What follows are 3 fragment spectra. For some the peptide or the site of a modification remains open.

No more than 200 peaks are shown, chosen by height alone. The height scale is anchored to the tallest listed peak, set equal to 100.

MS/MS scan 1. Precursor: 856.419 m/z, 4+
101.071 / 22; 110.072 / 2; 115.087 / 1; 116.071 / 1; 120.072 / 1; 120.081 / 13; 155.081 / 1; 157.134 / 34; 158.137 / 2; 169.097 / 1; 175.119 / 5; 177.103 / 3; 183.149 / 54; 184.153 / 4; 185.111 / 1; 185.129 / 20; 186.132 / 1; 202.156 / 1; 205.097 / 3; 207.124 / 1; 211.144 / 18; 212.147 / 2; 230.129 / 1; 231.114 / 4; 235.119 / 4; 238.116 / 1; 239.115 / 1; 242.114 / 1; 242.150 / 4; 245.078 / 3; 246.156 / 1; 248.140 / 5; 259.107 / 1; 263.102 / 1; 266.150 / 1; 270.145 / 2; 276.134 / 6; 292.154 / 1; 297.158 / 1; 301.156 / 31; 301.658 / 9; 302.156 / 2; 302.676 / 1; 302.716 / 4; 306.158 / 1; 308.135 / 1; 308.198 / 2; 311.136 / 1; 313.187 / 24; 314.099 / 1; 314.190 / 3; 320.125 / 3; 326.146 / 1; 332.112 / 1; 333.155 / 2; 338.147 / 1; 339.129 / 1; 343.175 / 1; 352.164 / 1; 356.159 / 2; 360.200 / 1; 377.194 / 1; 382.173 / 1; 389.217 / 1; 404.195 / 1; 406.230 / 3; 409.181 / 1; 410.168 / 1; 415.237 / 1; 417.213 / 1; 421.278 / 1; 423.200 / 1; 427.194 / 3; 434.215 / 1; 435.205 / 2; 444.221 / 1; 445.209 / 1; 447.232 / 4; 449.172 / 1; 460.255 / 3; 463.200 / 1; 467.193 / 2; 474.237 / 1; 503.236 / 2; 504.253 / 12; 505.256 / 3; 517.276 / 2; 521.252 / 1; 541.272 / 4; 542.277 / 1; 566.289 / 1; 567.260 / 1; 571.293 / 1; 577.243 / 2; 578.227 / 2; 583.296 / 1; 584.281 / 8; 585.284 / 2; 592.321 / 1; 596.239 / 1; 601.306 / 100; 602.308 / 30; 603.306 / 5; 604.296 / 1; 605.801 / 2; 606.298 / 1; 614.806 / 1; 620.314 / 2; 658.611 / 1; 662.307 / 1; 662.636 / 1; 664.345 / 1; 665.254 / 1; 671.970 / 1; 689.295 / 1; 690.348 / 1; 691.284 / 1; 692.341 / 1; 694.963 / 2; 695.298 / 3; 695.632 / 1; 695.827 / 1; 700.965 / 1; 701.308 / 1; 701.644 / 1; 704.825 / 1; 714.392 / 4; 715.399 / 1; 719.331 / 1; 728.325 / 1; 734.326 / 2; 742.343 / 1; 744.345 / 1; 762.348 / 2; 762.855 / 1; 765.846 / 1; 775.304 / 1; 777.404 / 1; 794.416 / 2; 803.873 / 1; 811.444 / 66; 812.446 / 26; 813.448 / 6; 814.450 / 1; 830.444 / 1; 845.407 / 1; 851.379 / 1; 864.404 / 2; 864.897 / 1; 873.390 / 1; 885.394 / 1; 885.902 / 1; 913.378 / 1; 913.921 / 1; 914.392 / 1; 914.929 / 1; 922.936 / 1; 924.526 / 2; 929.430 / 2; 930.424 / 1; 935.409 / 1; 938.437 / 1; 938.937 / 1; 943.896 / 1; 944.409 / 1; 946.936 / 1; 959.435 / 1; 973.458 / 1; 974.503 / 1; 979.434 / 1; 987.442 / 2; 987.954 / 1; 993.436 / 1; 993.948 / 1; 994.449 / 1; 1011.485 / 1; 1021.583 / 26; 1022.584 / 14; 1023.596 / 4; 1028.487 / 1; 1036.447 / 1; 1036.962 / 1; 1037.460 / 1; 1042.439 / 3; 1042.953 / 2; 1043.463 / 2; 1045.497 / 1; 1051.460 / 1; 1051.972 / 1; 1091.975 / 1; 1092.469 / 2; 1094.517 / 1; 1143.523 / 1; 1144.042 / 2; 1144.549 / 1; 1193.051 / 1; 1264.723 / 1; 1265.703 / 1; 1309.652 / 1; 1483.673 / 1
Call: AIQFGFDES(+79.97)PAITHSTPHAAGSVPIPIPGSNAR (0.40); alternatively AIQFGFDESPAITHST(+79.97)PHAAGSVPIPIPGSNAR (0.20); alternatively AIQFGFDESPAITHSTPHAAGS(+79.97)VPIPIPGSNAR (0.15); alternatively AIQFGFDESPAITHS(+79.97)TPHAAGSVPIPIPGSNAR (0.10)
Same sequence; the site is what is uncertain.
Protein: MIF4G domain-containing protein (NCU07868, U9WGE0)
Residues: 116-148
Species: Neurospora crassa
Labelled peaks, assuming the first:
  101.071 immonium Q
  110.072 immonium H
  120.081 immonium F
  155.081 PG internal
  157.134 a2
  158.137 a2+i
  169.097 PA internal
  175.119 y1
  177.103 FG-CO internal
  183.149 PI-CO internal
  184.153 PI-CO internal+i
  185.129 b2
  186.132 b2+i
  205.097 FG internal
  207.124 PH-CO internal
  211.144 PI internal
  212.147 PI internal+i
  235.119 PH internal
  239.115 TH internal
  242.114 PGS internal
  242.150 IQ internal
  245.078 DE internal
  246.156 y2
  248.140 QF-CO internal
  263.102 FD internal
  276.134 QF internal
  292.154 y6-H2O^2
  301.156 y6^2
  301.658 y6^2+i
  306.158 PHA internal
  308.135 THS-H2O internal
  308.198 PIP internal
  313.187 b3
  314.190 b3+i
  320.125 GFD internal
  326.146 THS internal
  333.155 QFG internal
  343.175 y3-NH3
  352.164 FGF internal
  356.159 PGSN internal
  360.200 y3
  377.194 PHAA internal
  389.217 IQF internal
  406.230 y8^2
  421.278 PIPI internal
  423.200 HSTP internal
  427.194 THST internal
  434.215 PHAAG internal
  447.232 y4
  460.255 b4
  467.193 FGFD internal
  504.253 y5
  505.256 y5+i
  517.276 b5
  583.296 y6-H2O
  584.281 y6-NH3
  585.284 y6-NH3+i
  601.306 y6
  602.308 y6+i
  603.306 y6+2i
  664.345 b6
  714.392 y7
  715.399 y7+i
  762.348 b7-NH3
  794.416 y8-NH3
  811.444 y8
  812.446 y8+i
  813.448 y8+2i
  814.450 y8+3i
  924.526 y9
  974.503 y20-H2O^2
  1021.583 y10
  1022.584 y10+i
  1023.596 y10+2i

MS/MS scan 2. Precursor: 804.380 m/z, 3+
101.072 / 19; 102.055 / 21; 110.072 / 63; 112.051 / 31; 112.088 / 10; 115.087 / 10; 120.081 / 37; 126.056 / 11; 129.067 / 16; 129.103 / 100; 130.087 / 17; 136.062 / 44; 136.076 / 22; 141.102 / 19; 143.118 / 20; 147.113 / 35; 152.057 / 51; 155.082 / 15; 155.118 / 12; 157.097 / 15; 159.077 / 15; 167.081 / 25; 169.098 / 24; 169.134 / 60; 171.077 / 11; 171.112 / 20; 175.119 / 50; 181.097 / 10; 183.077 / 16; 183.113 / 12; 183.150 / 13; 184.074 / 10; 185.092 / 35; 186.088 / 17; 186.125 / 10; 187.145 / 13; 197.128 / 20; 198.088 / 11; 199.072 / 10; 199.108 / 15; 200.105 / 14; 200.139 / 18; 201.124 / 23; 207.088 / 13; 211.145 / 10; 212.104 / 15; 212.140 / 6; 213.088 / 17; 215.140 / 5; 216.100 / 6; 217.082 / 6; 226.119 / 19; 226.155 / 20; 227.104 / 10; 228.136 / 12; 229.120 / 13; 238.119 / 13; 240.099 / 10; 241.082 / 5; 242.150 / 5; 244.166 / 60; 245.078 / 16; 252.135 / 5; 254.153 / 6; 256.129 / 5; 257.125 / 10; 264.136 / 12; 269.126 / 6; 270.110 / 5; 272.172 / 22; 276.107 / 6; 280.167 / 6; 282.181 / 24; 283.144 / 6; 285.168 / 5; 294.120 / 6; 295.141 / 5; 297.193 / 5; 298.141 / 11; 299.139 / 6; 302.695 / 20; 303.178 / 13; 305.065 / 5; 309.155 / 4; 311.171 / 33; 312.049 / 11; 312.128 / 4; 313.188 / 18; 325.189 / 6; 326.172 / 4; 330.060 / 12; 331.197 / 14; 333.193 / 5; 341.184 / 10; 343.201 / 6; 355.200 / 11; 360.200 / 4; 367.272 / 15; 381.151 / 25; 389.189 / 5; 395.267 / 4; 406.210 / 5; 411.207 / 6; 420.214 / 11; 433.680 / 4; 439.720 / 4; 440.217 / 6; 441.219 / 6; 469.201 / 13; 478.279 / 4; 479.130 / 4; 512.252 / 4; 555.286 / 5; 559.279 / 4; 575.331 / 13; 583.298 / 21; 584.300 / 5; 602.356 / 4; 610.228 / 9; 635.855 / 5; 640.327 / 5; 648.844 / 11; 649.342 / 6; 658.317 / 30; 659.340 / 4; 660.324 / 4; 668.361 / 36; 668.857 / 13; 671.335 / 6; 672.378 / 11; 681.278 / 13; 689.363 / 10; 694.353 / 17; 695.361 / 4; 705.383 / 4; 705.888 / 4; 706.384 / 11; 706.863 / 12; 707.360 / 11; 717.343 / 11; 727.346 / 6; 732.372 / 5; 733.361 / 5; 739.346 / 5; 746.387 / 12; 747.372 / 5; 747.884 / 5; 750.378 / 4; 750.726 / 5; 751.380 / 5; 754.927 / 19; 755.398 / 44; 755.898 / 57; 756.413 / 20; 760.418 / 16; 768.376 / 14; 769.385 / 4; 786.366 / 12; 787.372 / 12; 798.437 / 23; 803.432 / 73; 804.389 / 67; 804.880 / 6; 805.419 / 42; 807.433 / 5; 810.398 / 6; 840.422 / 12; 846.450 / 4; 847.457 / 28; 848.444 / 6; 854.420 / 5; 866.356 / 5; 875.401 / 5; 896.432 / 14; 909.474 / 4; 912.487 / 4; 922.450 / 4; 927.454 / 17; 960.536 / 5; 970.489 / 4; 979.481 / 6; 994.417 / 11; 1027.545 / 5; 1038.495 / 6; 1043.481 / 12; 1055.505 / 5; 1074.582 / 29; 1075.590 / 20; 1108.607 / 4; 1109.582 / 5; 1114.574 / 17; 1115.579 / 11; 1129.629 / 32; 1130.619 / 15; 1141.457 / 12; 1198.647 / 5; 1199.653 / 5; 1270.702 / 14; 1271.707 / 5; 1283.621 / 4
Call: RQSS(+79.97)AAGQAGM(+15.99)PVNLSGTGLTSPK (0.55); alternatively RQS(+79.97)SAAGQAGM(+15.99)PVNLSGTGLTSPK (0.35)
Same sequence; the site is what is uncertain.
Protein: Cullin binding protein CanA (NCU08875, V5IKW9)
Residues: 483-506
Species: Neurospora crassa
Labelled peaks, assuming the first:
  101.072 immonium Q
  112.088 immonium R-NH3
  129.103 y1-H2O
  130.087 y1-NH3
  147.113 y1
  157.097 y3-H2O^2
  226.155 y2-H2O
  244.166 y2
  285.168 b2
  313.188 y3-H2O
  331.197 y3
  343.201 y7-H2O^2
  420.214 b9-H3PO4^2
  433.680 b8^2
  441.219 b4-H3PO4
  469.201 b9^2
  512.252 b5-H3PO4
  583.298 b6-H3PO4
  584.300 b6-H3PO4+i
  602.356 y6
  610.228 b5
  635.855 y13^2
  640.327 b7-H3PO4
  681.278 b6
  760.418 y8
  768.376 b8-H3PO4
  769.385 b8-H3PO4+i
  804.389 prec^3
  847.457 y9
  866.356 b8
  896.432 b10-H3PO4
  960.536 y10
  994.417 b10
  1043.481 b11-H3PO4
  1074.582 y11
  1075.590 y11+i
  1141.457 b11
  1270.702 y13
  1271.707 y13+i

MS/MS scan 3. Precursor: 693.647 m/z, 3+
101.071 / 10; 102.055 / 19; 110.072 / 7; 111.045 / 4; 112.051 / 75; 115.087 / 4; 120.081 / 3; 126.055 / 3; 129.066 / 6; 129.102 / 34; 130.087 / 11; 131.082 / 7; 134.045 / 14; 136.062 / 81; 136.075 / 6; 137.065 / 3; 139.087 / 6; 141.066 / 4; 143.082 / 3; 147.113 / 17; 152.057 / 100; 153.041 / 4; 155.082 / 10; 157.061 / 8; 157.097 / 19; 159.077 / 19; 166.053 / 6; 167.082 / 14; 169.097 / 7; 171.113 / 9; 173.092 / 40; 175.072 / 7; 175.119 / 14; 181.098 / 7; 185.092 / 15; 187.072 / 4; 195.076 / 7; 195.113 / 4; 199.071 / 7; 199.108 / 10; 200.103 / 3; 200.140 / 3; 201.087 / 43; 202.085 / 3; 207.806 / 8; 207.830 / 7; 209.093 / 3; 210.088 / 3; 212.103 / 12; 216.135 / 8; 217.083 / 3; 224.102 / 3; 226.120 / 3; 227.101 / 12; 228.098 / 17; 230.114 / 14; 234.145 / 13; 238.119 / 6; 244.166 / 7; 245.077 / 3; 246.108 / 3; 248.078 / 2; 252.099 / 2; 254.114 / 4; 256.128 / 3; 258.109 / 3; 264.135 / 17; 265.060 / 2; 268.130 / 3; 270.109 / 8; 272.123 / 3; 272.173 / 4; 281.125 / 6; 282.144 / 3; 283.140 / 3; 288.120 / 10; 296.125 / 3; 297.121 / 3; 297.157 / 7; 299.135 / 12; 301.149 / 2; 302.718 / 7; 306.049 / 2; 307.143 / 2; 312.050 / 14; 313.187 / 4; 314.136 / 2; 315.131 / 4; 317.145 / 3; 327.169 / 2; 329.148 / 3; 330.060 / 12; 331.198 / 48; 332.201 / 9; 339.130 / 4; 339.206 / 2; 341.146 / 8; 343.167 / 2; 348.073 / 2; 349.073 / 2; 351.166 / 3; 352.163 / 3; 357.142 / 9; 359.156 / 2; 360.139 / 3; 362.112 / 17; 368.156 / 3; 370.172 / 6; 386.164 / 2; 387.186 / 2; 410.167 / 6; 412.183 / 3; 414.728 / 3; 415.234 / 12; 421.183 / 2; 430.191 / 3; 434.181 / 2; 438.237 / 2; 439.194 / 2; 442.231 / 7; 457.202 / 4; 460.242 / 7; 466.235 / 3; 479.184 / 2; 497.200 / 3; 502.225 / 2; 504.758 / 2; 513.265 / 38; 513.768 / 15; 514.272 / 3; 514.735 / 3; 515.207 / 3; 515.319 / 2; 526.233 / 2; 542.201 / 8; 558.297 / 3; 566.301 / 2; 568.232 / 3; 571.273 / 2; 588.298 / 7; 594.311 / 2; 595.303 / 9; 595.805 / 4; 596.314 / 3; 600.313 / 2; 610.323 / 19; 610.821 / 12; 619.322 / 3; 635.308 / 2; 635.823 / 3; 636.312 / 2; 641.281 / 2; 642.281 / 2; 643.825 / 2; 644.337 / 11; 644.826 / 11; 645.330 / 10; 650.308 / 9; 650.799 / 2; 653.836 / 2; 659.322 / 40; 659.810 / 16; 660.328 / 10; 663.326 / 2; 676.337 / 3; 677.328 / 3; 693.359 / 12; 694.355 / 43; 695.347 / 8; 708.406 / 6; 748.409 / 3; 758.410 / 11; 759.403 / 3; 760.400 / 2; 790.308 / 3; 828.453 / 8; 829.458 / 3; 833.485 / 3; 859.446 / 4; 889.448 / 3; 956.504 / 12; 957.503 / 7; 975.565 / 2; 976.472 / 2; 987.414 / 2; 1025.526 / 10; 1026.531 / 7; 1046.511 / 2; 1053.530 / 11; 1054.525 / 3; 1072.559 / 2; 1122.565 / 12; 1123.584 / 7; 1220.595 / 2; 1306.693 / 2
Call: AESSASAASPPS(+79.97)PTVAQEPSK (0.95)
Theoretical neutral mass: 2077.9205 Da
Protein: Vacuolar membrane protease (9G6.250, Q1K7M0)
Residues: 617-637
Species: Neurospora crassa
Labelled peaks:
  101.071 immonium Q
  102.055 immonium E
  129.102 y1-H2O
  130.087 y1-NH3
  147.113 y1
  157.097 y3-H2O^2
  173.092 a2
  201.087 b2
  212.103 ASA-H2O internal
  216.135 y2-H2O
  228.098 SSA-H2O internal
  230.114 ASA internal
  234.145 y2
  238.119 ASP-H2O internal
  246.108 SSA internal
  256.128 ASP internal
  264.135 SPP-H2O internal
  270.109 b3-H2O
  282.144 SPP internal
  288.120 b3
  296.125 EPS-H2O internal
  301.149 ASAA internal
  313.187 y3-H2O
  314.136 EPS internal
  317.145 SASA internal
  327.169 AASP internal
  329.148 AQE internal
  331.198 y3
  332.201 y3+i
  357.142 b4-H2O
  362.112 PPS(+79.97) internal
  442.231 y4-H2O
  460.242 y4
  513.265 y10-H3PO4^2
  513.768 y10-H3PO4^2+i
  514.272 y10-H3PO4^2+2i
  515.207 b6-H2O
  571.273 y5-NH3
  588.298 y5
  610.323 y12-H3PO4^2
  610.821 y12-H3PO4^2+i
  650.308 y12-H2O^2
  650.799 y12-NH3^2
  653.836 y13-H3PO4^2
  758.410 y7
  859.446 y8
  956.504 y9
  957.503 y9+i
  1025.526 y10-H3PO4
  1026.531 y10-H3PO4+i

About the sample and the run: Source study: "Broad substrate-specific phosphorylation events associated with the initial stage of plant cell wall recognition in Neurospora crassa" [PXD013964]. The sample comes from Neurospora crassa. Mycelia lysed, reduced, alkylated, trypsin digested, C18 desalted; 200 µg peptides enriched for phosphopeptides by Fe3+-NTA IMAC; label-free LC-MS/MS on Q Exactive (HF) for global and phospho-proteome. The digest was prepared with trypsin.